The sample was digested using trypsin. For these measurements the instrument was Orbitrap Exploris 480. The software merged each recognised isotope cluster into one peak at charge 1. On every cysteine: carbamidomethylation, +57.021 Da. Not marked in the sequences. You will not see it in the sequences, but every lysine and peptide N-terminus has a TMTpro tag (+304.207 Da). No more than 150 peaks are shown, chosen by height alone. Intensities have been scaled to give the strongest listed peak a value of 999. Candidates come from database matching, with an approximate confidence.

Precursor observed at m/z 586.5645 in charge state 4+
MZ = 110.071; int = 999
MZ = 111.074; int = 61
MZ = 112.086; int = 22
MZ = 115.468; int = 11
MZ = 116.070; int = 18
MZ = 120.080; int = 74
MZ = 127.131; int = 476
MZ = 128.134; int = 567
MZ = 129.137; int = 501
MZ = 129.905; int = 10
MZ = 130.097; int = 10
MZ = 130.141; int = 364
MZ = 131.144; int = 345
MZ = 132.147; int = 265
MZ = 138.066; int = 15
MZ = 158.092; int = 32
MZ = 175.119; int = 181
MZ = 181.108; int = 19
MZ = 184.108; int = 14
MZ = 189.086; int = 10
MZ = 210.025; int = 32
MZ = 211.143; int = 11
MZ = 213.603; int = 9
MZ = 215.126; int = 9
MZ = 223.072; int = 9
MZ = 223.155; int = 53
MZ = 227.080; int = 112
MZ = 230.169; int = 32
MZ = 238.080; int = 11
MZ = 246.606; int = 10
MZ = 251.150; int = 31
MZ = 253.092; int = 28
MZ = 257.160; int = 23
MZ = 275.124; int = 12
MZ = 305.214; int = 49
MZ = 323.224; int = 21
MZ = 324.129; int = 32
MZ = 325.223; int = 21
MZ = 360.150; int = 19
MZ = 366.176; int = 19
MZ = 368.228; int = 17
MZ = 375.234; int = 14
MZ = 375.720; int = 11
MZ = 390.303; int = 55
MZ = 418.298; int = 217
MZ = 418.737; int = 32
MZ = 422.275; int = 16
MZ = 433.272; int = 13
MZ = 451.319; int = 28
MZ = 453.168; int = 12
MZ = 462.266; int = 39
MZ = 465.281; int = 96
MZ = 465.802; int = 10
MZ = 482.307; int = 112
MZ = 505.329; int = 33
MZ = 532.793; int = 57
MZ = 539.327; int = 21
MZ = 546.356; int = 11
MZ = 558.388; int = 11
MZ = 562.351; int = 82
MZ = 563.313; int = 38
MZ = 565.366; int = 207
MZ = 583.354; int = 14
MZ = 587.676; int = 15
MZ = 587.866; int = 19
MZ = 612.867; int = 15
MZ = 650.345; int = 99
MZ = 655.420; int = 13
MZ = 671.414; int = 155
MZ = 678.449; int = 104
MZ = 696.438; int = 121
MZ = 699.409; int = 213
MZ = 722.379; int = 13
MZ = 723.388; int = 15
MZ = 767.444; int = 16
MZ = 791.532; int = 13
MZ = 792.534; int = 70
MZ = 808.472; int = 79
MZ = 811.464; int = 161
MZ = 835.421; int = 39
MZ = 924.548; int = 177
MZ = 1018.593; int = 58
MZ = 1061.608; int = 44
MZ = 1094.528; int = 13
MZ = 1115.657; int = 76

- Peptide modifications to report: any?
  No, none to report.

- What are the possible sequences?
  {"IFILHADHEQNASTSTVR": "99%"}

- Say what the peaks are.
  110.071 → H immonium
111.074 → H immonium M+1
112.086 → R-NH3 immonium
120.080 → F immonium
127.131 → reporter
128.134 → reporter
129.137 → reporter
130.141 → reporter
131.144 → reporter
132.147 → reporter
158.092 → y1-NH3+
175.119 → y1+
189.086 → ST internal
223.155 → LH-CO internal
251.150 → LH internal
253.092 → DH internal
257.160 → y2-NH3+
305.214 → whole tag
324.129 → HAD internal
375.234 → y3+
390.303 → a1+
418.298 → b1+
453.168 → ADHE internal
462.266 → y4+
563.313 → y5+
565.366 → b2+
650.345 → y6+
678.449 → b3+
791.532 → b4+
835.421 → y8+

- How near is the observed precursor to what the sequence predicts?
  Computed m/z 586.5649, giving -0.6 ppm error.